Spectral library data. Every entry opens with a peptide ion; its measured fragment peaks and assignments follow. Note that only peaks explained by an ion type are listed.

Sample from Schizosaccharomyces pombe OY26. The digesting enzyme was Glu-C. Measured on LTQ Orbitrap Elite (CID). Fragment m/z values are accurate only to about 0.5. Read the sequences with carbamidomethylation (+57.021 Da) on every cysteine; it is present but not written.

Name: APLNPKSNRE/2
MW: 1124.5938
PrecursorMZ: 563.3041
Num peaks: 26
169.16 2 b2
264.15 26 b3-H2O
282.15 4 b3
365.78 21 y6 2+
368.14 3 a4
379.19 7 b4-NH3
396.21 16 b4
397.23 4 b4 iso1
418.23 5 y3
422.96 25 y7 2+
479.22 11 y8 2+
489.99 10 b9 2+
505.22 23 y4
506.38 2 y4 iso1
527.90 62 y9 2+
633.33 8 y5
634.40 2 y5 iso1
730.33 100 y6
731.37 33 y6 iso1
827.40 11 y7-NH3
828.32 7 y7-NH3 iso1
844.42 35 y7
845.41 8 y7 iso1
940.52 3 y8-NH3
957.47 8 y8
958.60 3 y8 iso1
Probability correct: 99%

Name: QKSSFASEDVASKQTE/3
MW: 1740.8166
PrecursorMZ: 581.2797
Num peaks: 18
249.03 12 y2
359.11 7 y3-H2O
487.19 7 y4-H2O
491.03 30 b9 2+
505.26 17 y4
506.34 7 y4 iso1
540.30 38 b10 2+
547.28 8 y10 2+
592.32 33 y5
632.37 8 b6-NH3
663.35 90 y6
664.38 24 y6 iso1
683.79 27 b13 2+
734.44 6 y14-H2O 2+
738.42 9 b14-H2O 2+
747.58 97 b14 2+
798.29 100 b15 2+
980.47 6 b9
Probability correct: 99%

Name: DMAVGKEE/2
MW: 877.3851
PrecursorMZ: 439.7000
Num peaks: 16
148.01 4 y1
219.04 28 a2
247.06 37 b2
259.15 3 y2-H2O
300.17 3 b3-H2O
318.14 68 b3
389.20 21 a4
405.24 6 y3
462.30 100 y4
463.30 8 y4 iso1
561.35 64 y5
562.42 7 y5 iso1
602.32 3 b6
632.41 65 y6
633.39 7 y6 iso1
731.46 5 b7
Probability correct: 99%